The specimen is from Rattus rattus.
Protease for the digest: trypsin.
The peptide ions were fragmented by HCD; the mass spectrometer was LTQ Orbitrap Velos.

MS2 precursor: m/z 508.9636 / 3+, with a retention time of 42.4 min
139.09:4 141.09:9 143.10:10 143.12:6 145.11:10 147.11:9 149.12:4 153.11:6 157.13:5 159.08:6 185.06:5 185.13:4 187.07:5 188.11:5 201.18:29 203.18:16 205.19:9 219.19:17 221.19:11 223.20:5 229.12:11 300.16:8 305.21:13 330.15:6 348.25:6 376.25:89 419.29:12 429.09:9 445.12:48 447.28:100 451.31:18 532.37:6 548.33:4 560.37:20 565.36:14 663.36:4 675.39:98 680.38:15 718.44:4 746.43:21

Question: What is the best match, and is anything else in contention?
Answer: (itraq8)-AAIDAVDNK(itraq8), 0.99

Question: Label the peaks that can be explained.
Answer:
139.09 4 unknown
141.09 9 unknown
143.10 10 unknown
143.12 6 unknown
145.11 10 unknown
147.11 9 unknown
149.12 4 unknown
153.11 6 unknown
157.13 5 internal-AI-CO
159.08 6 internal-DA-CO
185.06 5 unknown
185.13 4 internal-AI
187.07 5 internal-DA
188.11 5 unknown
201.18 29 unknown
203.18 16 unknown
205.19 9 unknown
219.19 17 unknown
221.19 11 unknown
223.20 5 unknown
229.12 11 internal-ID
300.16 8 internal-AID
305.21 13 intact tag
330.15 6 unknown
348.25 6 a1
376.25 89 b1
419.29 12 a2
429.09 9 unknown
445.12 48 unknown
447.28 100 b2
451.31 18 y1
532.37 6 a3
548.33 4 y2-NH3
560.37 20 b3
565.36 14 y2
663.36 4 y3-NH3
675.39 98 b4
680.38 15 y3
718.44 4 a5
746.43 21 b5

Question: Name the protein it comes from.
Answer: Ankyrin repeat and IBR domain-containing protein 1 (Ankib1, D4A731, Rattus norvegicus), residues 137 to 145.

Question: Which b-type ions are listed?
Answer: b1, b2, b3, b4 and b5.

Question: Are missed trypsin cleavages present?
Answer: No site was missed.

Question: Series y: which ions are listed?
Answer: y1, y2 and y3.